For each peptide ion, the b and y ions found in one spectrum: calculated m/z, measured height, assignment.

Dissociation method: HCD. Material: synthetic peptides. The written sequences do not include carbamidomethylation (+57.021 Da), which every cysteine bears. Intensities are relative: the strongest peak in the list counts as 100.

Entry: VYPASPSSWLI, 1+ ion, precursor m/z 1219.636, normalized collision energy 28
245.186 -- 1 y2
263.139 -- 4 b2
360.192 -- 3 b3
431.229 -- 1 b4
518.261 -- 6 b5
615.314 -- 2 b6
702.382 -- 62 y6
789.414 -- 24 y7
957.504 -- 100 y9
975.457 -- 22 b9
1088.541 -- 19 b10
1120.567 -- 6 y10

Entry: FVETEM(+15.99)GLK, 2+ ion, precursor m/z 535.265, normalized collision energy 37
147.113 -- 63 y1
247.144 -- 75 b2
260.197 -- 24 y2
317.218 -- 73 y3
464.254 -- 46 y4
593.296 -- 27 y5
694.344 -- 64 y6
823.387 -- 100 y7
922.455 -- 22 y8

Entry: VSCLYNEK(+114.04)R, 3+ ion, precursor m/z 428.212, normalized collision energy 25
175.119 -- 32 y1
187.108 -- 33 b2
347.138 -- 25 b3
417.257 -- 37 y2
460.222 -- 20 b4
468.749 -- 22 y6++
546.299 -- 51 y3
548.764 -- 63 y7++
592.280 -- 79 y8++
660.342 -- 89 y4
823.406 -- 100 y5
936.490 -- 49 y6

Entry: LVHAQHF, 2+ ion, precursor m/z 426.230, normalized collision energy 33
166.086 -- 21 y1
213.160 -- 7 b2
303.145 -- 50 y2
320.154 -- 100 y5++
343.690 -- 2 b6++
350.219 -- 18 b3
369.688 -- 14 y6++
421.256 -- 7 b4
431.204 -- 8 y3
502.241 -- 35 y4
549.314 -- 7 b5
639.300 -- 38 y5
686.373 -- 3 b6
738.368 -- 5 y6

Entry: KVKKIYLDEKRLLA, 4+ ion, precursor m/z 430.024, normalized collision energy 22
300.713 -- 5 y5++
365.235 -- 100 y6++
494.813 -- 75 b8++
530.331 -- 15 y13+++
543.347 -- 5 b13+++
560.822 -- 15 y9++
617.364 -- 10 y10++

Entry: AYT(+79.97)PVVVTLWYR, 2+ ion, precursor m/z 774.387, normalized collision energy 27
175.119 -- 5 y1
235.108 -- 16 b2
338.182 -- 7 y2
416.122 -- 54 b3
524.262 -- 14 y3
566.829 -- 23 y9++
612.243 -- 9 b5
637.346 -- 9 y4
657.336 -- 4 y10++
711.311 -- 3 b6
738.393 -- 38 y5
837.462 -- 60 y6
936.530 -- 54 y7
1035.599 -- 18 y8
1132.651 -- 100 y9
1313.665 -- 3 y10

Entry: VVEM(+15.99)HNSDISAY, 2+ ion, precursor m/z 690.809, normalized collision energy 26
182.081 -- 100 y1
199.144 -- 18 b2
253.118 -- 52 y2
340.150 -- 22 y3
464.695 -- 32 b8++
521.237 -- 12 b9++
564.753 -- 25 b10++
600.272 -- 6 b11++
612.281 -- 5 b5
726.324 -- 7 b6
813.356 -- 8 b7
928.383 -- 62 b8
1041.467 -- 75 b9
1128.499 -- 35 b10
1182.473 -- 14 y10
1199.536 -- 26 b11

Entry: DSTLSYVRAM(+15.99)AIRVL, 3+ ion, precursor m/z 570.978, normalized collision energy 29
132.102 -- 2 y1
203.066 -- 5 b2
304.114 -- 6 b3
473.287 -- 5 y8++
522.821 -- 11 y9++
571.393 -- 4 y5
604.353 -- 23 y10++
647.869 -- 100 y11++
704.411 -- 37 y12++
754.935 -- 17 y13++

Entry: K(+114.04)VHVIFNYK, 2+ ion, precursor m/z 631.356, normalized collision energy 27
147.113 -- 44 y1
310.176 -- 34 y2
342.214 -- 33 b2
424.219 -- 17 y3
460.753 -- 31 y7++
476.772 -- 10 b7++
479.272 -- 21 b3
510.287 -- 9 y8++
558.303 -- 8 b8++
571.287 -- 34 y4
578.341 -- 35 b4
684.372 -- 41 y5
691.425 -- 29 b5
783.440 -- 36 y6
838.493 -- 19 b6
920.499 -- 100 y7
952.536 -- 43 b7
1019.567 -- 11 y8
1115.600 -- 31 b8